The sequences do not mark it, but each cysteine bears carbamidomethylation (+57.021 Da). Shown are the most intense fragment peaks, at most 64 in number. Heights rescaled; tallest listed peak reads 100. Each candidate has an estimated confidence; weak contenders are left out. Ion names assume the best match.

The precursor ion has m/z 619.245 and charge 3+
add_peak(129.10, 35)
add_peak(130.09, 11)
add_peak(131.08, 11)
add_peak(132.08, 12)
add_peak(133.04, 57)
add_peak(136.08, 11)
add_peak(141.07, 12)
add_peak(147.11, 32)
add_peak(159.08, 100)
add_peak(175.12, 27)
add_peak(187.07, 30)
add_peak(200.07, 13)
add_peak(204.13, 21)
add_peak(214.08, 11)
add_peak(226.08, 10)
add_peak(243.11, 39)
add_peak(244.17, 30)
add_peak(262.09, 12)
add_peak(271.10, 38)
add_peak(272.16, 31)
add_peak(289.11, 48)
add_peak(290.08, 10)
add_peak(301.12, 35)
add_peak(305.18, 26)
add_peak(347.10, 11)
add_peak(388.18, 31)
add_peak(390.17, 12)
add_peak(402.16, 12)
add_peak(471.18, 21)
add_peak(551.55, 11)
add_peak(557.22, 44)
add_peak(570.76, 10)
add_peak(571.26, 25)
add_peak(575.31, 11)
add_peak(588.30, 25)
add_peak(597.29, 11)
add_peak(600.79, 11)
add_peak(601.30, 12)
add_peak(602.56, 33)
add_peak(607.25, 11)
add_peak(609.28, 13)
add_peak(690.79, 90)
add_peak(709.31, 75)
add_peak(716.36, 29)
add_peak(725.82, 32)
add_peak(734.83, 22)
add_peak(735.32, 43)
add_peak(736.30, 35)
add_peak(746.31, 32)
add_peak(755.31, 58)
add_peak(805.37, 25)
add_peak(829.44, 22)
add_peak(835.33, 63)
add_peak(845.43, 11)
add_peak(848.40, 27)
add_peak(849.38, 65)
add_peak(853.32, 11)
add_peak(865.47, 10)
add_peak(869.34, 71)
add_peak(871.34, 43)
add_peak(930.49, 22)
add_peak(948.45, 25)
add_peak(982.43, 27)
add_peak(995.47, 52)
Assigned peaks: 175.12 -> y1+; 709.31 -> y5+; 869.34 -> y6+; 982.43 -> y7+; 690.79 -> y11++; 755.31 -> y12++; 835.33 -> y13++; 557.22 -> y13+++; 187.07 -> b2+; 347.10 -> b3+; 746.31 -> y12-H2O++; 159.08 -> a2+; 133.04 -> immonium C(cam); 136.08 -> immonium Y
Best hit: N(+0.98)ACESSSHICPYCNR
Confidence: secure, 99%
Close rivals: none
Mods: deamidation on N1; Elemental formula: C72H110N24O28S3; Explained intensity: 38%; Bond coverage: 7 of 14; Source protein: PR domain zinc finger protein 2 (PRDM2, Q13029); Precursor neutral mass: 1854.713 Da; Order not fixed by the main ion series: N1-A2, S5-H8, P11-N14

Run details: The sample under study is from Homo sapiens. Experimental condition: strain: U2OS; treatment: hydroxyurea; time: 2 h; extract: His10-SUMO-2 conjugate purification (denaturing). Digest: trypsin. Ion dissociation was performed by HCD.